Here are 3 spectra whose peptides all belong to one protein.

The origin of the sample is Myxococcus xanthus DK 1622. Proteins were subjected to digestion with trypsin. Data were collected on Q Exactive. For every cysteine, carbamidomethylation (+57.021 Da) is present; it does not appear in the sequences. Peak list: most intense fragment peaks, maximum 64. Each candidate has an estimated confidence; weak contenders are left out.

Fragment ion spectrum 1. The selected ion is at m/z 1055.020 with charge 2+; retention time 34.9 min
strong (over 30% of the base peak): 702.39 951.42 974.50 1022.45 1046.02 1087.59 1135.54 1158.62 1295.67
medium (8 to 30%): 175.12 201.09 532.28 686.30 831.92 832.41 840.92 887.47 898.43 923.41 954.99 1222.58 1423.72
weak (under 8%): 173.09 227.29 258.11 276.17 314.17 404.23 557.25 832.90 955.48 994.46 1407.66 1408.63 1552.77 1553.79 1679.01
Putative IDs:
* AELDQEQHAISGQGLGAQTR (near certain)
Ions assigned: 974.50 -> y10, 1087.59 -> y11, 1158.62 -> y12, 1295.67 -> y13, 1135.54 -> b10, 1022.45 -> b9, 702.39 -> y7, 951.42 -> b8, 1046.02 -> parent-H2O++, 1423.72 -> y14, 887.47 -> y9, 840.92 -> y16++, 832.41 -> y16-NH3++, 532.28 -> y5, 954.99 -> y18++, 923.41 -> a8, 175.12 -> y1, 1222.58 -> b11, 686.30 -> b6, 201.09 -> b2, 831.92 -> y16-H2O++, 898.43 -> y17++, 1552.77 -> y15, 1407.66 -> b13, 557.25 -> b5, 276.17 -> y2, 994.46 -> a9, 258.11 -> int QE, 404.23 -> y3, 314.17 -> b3, 173.09 -> a2

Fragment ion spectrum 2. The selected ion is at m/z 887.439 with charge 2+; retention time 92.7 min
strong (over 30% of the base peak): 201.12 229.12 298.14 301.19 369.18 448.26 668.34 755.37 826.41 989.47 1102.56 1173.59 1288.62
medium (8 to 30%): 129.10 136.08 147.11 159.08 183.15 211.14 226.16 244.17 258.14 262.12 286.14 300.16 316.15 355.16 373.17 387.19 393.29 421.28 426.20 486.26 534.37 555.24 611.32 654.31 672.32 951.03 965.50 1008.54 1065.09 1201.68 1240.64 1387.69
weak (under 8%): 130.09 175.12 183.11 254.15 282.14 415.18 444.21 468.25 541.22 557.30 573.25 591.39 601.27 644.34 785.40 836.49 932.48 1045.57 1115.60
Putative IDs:
* DLSAVDALYASGYFGPK (near certain)
Ions assigned: 989.47 -> y9, 369.18 -> b4-H2O, 1288.62 -> y12, 298.14 -> b3-H2O, 826.41 -> y8, 201.12 -> a2, 229.12 -> b2, 301.19 -> y3, 755.37 -> y7, 448.26 -> y4, 1102.56 -> y10, 668.34 -> y6, 1173.59 -> y11, 387.19 -> b4, 316.15 -> b3, 244.17 -> y2, 1387.69 -> y13, 373.17 -> int SAVD, 159.08 -> int SA, 486.26 -> b5, 129.10 -> y1-H2O, 286.14 -> int AVD, 611.32 -> y5, 300.16 -> int DAL, 672.32 -> b7, 136.08 -> Y immonium, 258.14 -> int SAV, 147.11 -> y1, 654.31 -> b7-H2O, 226.16 -> y2-H2O, 468.25 -> b5-H2O, 785.40 -> b8, 130.09 -> y1-NH3

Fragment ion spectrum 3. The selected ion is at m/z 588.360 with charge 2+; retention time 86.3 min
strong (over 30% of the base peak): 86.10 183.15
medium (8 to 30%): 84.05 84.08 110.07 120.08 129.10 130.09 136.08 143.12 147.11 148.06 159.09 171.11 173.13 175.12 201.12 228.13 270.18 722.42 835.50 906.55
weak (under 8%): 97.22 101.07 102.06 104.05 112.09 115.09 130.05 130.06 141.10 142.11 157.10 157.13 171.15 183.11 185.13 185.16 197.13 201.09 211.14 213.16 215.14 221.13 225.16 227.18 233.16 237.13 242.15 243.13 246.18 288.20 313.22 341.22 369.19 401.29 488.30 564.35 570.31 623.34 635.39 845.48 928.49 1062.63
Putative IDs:
* LGVALSAYLLR (near certain)
Ions assigned: 86.10 -> L/I immonium, 722.42 -> y6, 129.10 -> int GV-CO, 835.50 -> y7, 906.55 -> y8, 175.12 -> y1, 171.11 -> b2, 173.13 -> int LS-CO, 136.08 -> Y immonium, 270.18 -> b3, 201.12 -> int LS, 228.13 -> int GVA, 143.12 -> a2, 157.13 -> int AL-CO, 1062.63 -> y10, 341.22 -> b4, 288.20 -> y2, 313.22 -> a4, 185.13 -> int AL, 635.39 -> y5, 183.11 -> int LS-H2O, 564.35 -> y4, 401.29 -> y3, 227.18 -> int LL, 157.10 -> int GV, 112.09 -> R-NH3 immonium

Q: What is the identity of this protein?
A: Uncharacterized protein (MXAN_4413, Q1D439).

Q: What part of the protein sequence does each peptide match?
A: DLSAVDALYASGYFGPK (6-22), LGVALSAYLLR (131-141), AELDQEQHAISGQGLGAQTR (334-353).

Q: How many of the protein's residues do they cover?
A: Covered residues: 48/466 (10%).